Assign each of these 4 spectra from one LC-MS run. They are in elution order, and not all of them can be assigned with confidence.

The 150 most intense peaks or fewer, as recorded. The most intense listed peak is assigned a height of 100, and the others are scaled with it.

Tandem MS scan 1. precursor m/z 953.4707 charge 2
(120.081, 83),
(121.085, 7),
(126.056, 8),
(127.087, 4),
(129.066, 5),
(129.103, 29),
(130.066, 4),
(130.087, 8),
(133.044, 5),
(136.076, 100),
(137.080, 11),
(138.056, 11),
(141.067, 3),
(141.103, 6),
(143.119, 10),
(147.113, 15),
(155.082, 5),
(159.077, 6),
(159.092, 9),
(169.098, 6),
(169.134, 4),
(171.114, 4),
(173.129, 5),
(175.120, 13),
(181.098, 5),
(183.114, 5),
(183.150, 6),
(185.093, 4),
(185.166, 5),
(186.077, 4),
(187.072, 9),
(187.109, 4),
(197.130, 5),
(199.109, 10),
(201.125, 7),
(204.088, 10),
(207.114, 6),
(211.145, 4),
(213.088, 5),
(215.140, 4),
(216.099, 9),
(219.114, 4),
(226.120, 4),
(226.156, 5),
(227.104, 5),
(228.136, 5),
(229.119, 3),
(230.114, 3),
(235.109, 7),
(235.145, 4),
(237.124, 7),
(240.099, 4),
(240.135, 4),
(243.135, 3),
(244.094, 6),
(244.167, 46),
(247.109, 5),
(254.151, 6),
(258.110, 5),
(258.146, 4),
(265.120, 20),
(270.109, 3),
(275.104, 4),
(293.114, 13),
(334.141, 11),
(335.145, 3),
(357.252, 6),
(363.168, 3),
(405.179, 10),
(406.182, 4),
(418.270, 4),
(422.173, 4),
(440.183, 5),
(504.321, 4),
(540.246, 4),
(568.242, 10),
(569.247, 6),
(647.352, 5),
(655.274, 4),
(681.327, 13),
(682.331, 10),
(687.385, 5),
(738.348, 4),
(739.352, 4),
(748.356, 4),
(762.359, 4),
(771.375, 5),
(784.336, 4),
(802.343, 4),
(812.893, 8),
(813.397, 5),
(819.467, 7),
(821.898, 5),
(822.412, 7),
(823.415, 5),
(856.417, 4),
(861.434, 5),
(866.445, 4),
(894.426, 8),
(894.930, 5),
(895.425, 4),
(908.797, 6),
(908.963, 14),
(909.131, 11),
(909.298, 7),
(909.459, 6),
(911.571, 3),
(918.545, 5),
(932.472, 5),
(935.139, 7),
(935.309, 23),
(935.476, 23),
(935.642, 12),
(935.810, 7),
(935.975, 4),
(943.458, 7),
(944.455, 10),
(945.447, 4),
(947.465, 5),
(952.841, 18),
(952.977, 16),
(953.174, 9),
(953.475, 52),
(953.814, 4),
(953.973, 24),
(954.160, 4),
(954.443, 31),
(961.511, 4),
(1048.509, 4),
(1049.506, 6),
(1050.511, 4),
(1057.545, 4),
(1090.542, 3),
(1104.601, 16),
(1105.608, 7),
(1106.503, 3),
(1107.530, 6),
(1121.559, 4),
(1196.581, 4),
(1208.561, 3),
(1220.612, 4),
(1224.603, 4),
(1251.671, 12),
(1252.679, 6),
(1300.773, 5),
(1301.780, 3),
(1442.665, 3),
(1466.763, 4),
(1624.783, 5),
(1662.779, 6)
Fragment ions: y1 +K (147.11), y2 +P (244.17), y3 +I (357.25), y4 +F (504.32), y7 +TDV (819.47), y10 +GEV (1104.60), y11 +F (1251.67), y13 +SQ (1466.76), b2 +EY (293.11), b3 +F (440.18), b5 +SQ (655.27), b6 +F (802.34), b14 (1662.78), y1-H2O (129.10), y1-NH3 (130.09), y2-H2O (226.16), b2-H2O (275.10), b3-H2O (422.17), b6-H2O (784.34), a2 (265.12), prec++ (953.48), int(GE-CO) (159.08), int(VT-CO) (173.13), int(VT-H2O) (183.11), int(IP-CO) (183.15), int(GE) (187.07), int(VT) (201.13), int(FS-CO) (207.11), int(IP) (211.15), int(SQ) (216.10), int(EV) (229.12), int(FS) (235.11), int(FGE) (334.14), int(FSQ) (363.17), F immonium (120.08), Y immonium (136.08), F immonium 13C (121.09), Y immonium 13C (137.08), int(FGE) 13C (335.15), prec++ 13C (953.97), y10 13C (1105.61), y11 13C (1252.68)
Proposed peptides:
1. EYFSQFGEVTDVFIPK (0.99)
From protein: TAR DNA-binding protein 43 (101737436, A0A8R1WIN6)
Protein positions: 209-224

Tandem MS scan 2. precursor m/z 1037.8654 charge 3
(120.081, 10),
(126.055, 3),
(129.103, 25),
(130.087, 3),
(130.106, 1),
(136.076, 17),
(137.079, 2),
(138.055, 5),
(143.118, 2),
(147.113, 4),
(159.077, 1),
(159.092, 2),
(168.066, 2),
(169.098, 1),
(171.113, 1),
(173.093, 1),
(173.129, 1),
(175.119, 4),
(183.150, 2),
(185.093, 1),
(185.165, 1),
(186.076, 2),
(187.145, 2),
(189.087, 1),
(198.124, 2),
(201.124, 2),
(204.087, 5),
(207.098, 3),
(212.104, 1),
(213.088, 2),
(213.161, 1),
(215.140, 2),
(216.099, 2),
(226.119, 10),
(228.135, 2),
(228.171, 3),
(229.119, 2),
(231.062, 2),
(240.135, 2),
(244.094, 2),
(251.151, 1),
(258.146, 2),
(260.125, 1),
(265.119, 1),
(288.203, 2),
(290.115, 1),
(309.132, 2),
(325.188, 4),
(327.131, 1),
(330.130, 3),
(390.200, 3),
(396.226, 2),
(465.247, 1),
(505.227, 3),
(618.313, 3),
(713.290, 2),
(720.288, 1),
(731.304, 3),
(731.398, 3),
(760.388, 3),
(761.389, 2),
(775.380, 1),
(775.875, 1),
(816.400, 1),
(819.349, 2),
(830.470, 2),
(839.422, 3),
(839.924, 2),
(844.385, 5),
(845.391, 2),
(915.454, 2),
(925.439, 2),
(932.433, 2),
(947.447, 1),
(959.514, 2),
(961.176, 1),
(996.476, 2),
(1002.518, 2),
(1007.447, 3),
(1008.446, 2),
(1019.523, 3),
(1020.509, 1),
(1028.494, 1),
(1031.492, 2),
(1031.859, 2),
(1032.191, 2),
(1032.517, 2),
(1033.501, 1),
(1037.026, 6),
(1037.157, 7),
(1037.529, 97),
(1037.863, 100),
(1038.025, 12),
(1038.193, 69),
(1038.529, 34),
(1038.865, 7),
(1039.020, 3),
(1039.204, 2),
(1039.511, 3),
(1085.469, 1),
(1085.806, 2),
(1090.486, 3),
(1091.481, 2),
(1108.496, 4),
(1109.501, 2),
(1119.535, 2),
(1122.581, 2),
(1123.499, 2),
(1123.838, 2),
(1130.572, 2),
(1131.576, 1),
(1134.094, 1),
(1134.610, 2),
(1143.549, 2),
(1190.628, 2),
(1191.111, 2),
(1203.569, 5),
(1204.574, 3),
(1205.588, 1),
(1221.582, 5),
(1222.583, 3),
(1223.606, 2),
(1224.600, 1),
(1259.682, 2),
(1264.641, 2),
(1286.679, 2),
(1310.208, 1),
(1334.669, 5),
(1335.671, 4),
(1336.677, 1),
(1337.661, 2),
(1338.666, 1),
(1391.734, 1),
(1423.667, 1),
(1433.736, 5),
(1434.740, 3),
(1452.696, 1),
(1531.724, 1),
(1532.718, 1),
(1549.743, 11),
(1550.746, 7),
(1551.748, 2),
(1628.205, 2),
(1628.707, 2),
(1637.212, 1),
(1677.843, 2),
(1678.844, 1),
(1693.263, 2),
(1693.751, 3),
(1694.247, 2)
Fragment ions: y1 +K (147.11), y3 +NE (390.20), y4 +D (505.23), y5 +I (618.31), y6 +L (731.40), y7 +V (830.47), y8 +E (959.51), y9 +Y (1122.58), y10 +T (1223.61), y11 +N (1337.66), y12 +D (1452.70), y13 +P (1549.74), y13++ (775.38), y14 +K (1677.84), y14++ (839.42), y19++ (1134.09), y20++ +L (1190.63), b2 +DD (231.06), b3 +V (330.13), b6 +YTH (731.30), b7 +L (844.39), b8 +Y (1007.45), b9 +T (1108.50), b10 +L (1221.58), b11 +I (1334.67), b12 +V (1433.74), y1-H2O (129.10), y1-NH3 (130.09), y2-H2O (258.15), y13-H2O (1531.72), y13-NH3 (1532.72), b6-H2O (713.29), b9-H2O (1090.49), b10-H2O (1203.57), prec-NH3+++ (1031.86), prec+++ (1037.53), int(PD-CO) (185.09), int(IV-CO) (185.17), int(TL-CO) (187.15), int(EV-CO) (201.12), int(PD) (213.09), int(IV) (213.16), int(TL) (215.14), int(NT) (216.10), int(VK) (228.17), int(EV) (229.12), int(NE) (244.09), int(HL) (251.15), int(YT) (265.12), int(PDN) (327.13), int(PDNTYE) (720.29), Y immonium (136.08), y1-H2O 13C (130.11), Y immonium 13C (137.08), y13++ 13C (775.88), y14++ 13C (839.92), b7 13C (845.39), b8 13C (1008.45), prec-NH3+++ 13C (1032.19), prec-NH3+++ 13C2 (1032.52), prec+++ 13C (1037.86), prec+++ 13C2 (1038.19), prec+++ 13C3 (1038.53), b9-H2O 13C (1091.48), b9 13C (1109.50), b10-H2O 13C (1204.57), b10-H2O 13C2 (1205.59), b10 13C (1222.58), y10 13C (1224.60), b11 13C (1335.67), b11 13C2 (1336.68), y11 13C (1338.67), b12 13C (1434.74), y13 13C (1550.75), y13 13C2 (1551.75), y14 13C (1678.84)
Proposed peptides:
1. DDVYTHLYTLIVKPDNTYEVLIDNEK picked at isotope +1 (0.99)
From protein: Calreticulin (crt, Q7Z1E6)
Protein positions: 165-190

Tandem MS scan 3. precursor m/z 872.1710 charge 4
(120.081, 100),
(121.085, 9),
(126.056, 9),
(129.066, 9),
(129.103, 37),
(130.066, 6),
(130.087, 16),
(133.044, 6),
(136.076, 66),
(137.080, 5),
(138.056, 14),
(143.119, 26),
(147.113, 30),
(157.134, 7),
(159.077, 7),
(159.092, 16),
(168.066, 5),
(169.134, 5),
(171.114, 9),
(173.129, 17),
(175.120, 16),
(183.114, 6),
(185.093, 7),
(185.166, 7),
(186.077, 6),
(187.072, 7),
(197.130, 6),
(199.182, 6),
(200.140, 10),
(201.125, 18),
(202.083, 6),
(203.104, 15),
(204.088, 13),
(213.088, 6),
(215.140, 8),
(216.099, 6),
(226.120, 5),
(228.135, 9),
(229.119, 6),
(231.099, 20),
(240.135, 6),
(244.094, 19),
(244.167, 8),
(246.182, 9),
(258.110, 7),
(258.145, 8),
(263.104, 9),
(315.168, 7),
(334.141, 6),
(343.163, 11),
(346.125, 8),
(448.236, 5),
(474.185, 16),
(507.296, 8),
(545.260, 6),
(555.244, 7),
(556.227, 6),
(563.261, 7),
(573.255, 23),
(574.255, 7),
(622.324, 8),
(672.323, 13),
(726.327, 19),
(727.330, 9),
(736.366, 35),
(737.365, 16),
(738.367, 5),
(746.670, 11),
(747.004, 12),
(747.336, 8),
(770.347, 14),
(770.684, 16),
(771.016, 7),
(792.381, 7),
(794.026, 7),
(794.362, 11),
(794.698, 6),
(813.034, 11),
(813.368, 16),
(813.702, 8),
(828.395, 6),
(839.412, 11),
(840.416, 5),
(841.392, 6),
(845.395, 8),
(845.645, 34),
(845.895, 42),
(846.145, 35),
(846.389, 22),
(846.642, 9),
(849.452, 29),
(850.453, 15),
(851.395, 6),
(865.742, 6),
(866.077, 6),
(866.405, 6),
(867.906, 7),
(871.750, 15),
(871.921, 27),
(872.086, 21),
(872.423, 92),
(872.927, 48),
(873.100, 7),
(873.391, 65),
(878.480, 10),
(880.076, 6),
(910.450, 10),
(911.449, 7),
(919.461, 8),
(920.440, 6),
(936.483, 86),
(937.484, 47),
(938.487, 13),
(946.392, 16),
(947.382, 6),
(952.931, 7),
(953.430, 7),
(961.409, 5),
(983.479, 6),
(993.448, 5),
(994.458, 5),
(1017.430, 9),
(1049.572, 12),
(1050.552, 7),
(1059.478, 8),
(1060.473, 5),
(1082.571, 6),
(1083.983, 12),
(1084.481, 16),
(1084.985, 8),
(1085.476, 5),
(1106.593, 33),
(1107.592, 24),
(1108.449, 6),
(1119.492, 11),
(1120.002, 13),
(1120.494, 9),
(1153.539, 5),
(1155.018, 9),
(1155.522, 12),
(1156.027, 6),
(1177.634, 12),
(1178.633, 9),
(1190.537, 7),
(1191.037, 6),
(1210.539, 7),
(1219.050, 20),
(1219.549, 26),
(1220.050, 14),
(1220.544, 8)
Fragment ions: y1 +K (147.11), y2 +V (246.18), y3++ +F (197.13), y4 +N (507.30), y5 +D (622.32), y6 +N (736.37), y7 +L (849.45), y8 +S (936.48), y9 +I (1049.57), y10 +G (1106.59), y11 +A (1177.63), b2 +TE (231.10), b3 +D (346.13), b4 +Q (474.19), b5 +V (573.26), b6 +V (672.32), b9 +SSD (961.41), b18++ (952.93), b20++ +FD (1083.98), b21++ +A (1119.49), b22++ +A (1155.02), b23++ +A (1190.54), b24++ +G (1219.05), y1-H2O (129.10), y1-NH3 (130.09), y8-NH3 (919.46), b2-H2O (213.09), b5-H2O (555.24), b5-NH3 (556.23), b24-NH3++ (1210.54), a2 (203.10), a5 (545.26), prec-NH3++++ (867.91), int(AG) (129.07), int(IG-CO) (143.12), int(DA-CO) (159.08), int(IG) (171.11), int(SI-CO) (173.13), int(SI-H2O) (183.11), int(DA) (187.07), int(QV-CO) (200.14), int(SI) (201.13), int(DQ-CO) (216.10), int(QV) (228.14), int(GIS-H2O) (240.14), int(DQ) (244.09), int(DAA) (258.11), int(GIS) (258.15), int(DF) (263.10), int(SLN) (315.17), int(FDA) (334.14), int(DQV) (343.16), F immonium (120.08), F immonium 13C (121.09), b5 13C (574.26), y6 13C (737.37), y6 13C2 (738.37), y7 13C (850.45), y8 13C (937.48), y8 13C2 (938.49), b18++ 13C (953.43), b20++ 13C (1084.48), b20++ 13C2 (1084.99), y10 13C (1107.59), b21++ 13C (1120.00), b21++ 13C2 (1120.49), b22++ 13C (1155.52), b22++ 13C2 (1156.03), y11 13C (1178.63), b23++ 13C (1191.04), b24++ 13C (1219.55), b24++ 13C2 (1220.05), b24++ 13C3 (1220.54)
Proposed peptides:
1. TEDQVVSSDFIGDSHSSIFDAAAGISLNDNFVK (0.99)
Peptide ends: one end was not made by the enzyme

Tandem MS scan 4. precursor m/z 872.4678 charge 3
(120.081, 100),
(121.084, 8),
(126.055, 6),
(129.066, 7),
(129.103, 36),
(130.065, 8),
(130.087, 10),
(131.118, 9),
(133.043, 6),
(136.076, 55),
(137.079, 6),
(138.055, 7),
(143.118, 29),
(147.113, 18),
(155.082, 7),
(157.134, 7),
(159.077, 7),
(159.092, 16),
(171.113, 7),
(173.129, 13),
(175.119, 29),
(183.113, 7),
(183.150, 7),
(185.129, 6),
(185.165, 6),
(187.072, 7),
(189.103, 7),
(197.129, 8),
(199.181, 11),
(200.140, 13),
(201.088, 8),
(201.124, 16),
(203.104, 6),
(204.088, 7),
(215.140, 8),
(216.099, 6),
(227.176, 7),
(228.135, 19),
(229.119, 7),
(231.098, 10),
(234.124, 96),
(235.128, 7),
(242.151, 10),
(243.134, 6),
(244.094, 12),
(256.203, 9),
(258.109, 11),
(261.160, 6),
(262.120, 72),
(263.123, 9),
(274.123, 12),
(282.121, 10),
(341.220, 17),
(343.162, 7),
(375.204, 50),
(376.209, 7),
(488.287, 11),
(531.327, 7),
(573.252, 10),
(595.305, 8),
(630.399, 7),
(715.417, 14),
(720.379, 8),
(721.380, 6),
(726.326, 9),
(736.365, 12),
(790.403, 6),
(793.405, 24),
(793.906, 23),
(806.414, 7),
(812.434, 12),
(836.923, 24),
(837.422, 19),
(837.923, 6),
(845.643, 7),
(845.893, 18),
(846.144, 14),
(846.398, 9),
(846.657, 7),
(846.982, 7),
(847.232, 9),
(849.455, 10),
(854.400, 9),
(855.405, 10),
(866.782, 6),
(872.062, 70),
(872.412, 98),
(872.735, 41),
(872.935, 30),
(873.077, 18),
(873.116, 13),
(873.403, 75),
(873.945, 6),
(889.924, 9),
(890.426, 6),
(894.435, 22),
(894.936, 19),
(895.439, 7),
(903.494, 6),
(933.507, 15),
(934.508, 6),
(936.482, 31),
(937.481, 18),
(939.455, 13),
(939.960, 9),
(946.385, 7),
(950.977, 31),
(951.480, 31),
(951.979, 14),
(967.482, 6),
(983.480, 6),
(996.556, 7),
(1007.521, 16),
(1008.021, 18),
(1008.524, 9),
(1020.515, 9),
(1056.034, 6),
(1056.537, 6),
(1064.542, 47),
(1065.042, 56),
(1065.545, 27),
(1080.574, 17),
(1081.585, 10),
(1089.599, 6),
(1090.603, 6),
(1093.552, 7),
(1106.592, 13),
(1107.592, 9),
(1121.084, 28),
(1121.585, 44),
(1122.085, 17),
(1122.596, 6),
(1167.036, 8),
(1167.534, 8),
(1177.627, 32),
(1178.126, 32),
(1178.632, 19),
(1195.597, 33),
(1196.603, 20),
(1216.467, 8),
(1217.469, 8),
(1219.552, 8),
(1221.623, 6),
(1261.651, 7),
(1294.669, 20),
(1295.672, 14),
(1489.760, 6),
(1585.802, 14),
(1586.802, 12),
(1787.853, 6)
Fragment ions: y1 +R (175.12), y5 (531.33), y6 +V (630.40), y9 +SSE (933.51), y10 +F (1080.57), y11 +D (1195.60), y12 +V (1294.67), y15 +PGH (1585.80), y15++ (793.41), y16++ +S (836.92), y17 +D (1787.85), y17++ (894.44), y18++ +I (950.98), y19++ +L (1007.52), y20++ +N (1064.54), y21++ +I (1121.08), y22++ +L (1177.63), b2 +(+57.02)-GF (262.12), b3 +L (375.20), b4 +I (488.29), b6 +NL (715.42), b20++ (1093.55), y14-NH3++ (736.37), a2 (234.12), prec-NH3+++ (866.78), int(PG) (155.08), int(AL-CO) (157.13), int(VT-CO) (173.13), int(VT-H2O) (183.11), int(AL) (185.13), int(LI-CO) (199.18), int(IN-CO) (200.14), int(VT) (201.12), int(LI) (227.18), int(IN) (228.14), int(ID) (229.12), int(FL) (261.16), int(LIN) (341.22), F immonium (120.08), F immonium 13C (121.08), a2 13C (235.13), b2 13C (263.12), b3 13C (376.21), y15++ 13C (793.91), y16++ 13C (837.42), y16++ 13C2 (837.92), y17++ 13C (894.94), y17++ 13C2 (895.44), y9 13C (934.51), y18++ 13C (951.48), y18++ 13C2 (951.98), y19++ 13C (1008.02), y19++ 13C2 (1008.52), y20++ 13C (1065.04), y20++ 13C2 (1065.55), y10 13C (1081.59), y21++ 13C (1121.59), y21++ 13C2 (1122.09), y21++ 13C3 (1122.60), y22++ 13C (1178.13), y22++ 13C2 (1178.63), y11 13C (1196.60), y12 13C (1295.67), y15 13C (1586.80)
Proposed peptides:
1. (+57.02)-GFLINLIDSPGHVDFSSEVTAALR (0.70)

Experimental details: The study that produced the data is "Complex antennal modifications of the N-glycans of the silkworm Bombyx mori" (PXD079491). Taxon: Bombyx mori. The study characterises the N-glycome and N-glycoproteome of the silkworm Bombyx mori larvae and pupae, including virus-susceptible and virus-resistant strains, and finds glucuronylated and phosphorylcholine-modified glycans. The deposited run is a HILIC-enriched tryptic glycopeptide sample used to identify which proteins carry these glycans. Peptides were generated by digestion with trypsin. Note that the data were acquired on Q Exactive HF with HCD fragmentation.